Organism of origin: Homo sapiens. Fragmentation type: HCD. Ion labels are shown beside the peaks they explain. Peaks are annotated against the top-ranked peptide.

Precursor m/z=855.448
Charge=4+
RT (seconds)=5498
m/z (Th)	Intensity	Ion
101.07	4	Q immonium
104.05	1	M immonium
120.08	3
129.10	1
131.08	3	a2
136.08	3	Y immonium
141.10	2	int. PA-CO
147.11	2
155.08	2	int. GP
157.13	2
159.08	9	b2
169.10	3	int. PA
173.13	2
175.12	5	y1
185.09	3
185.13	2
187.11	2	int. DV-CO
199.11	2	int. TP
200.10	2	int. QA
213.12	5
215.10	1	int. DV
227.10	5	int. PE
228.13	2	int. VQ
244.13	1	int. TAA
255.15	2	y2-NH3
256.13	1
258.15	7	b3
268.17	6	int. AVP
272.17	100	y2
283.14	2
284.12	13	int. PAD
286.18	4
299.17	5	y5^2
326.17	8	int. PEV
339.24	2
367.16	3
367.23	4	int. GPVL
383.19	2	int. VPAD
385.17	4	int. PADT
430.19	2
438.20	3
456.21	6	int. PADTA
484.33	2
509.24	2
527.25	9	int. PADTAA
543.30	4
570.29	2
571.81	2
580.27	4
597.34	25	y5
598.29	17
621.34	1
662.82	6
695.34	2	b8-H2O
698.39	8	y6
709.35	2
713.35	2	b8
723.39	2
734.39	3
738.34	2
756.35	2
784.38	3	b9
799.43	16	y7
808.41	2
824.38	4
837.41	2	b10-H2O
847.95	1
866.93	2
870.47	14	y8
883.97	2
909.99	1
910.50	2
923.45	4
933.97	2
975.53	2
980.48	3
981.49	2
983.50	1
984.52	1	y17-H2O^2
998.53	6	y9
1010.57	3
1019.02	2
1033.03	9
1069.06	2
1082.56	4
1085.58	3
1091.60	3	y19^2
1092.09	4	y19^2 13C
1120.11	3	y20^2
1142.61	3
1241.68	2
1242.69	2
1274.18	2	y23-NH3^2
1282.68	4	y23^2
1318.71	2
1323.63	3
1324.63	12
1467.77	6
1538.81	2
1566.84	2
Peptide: SAVPADTAAAPEVGPVLRPLYMDVQATTPLDPR
Assignment confidence: 0.90
PTMs: none; Matched intensity: 65%; Bonds covered: 14 of 32; Protein match: Cysteine desulfurase (NFS1, Q9Y697); Residues: 40-72; Organism: Homo sapiens; Neutral mass: 3417.763 Da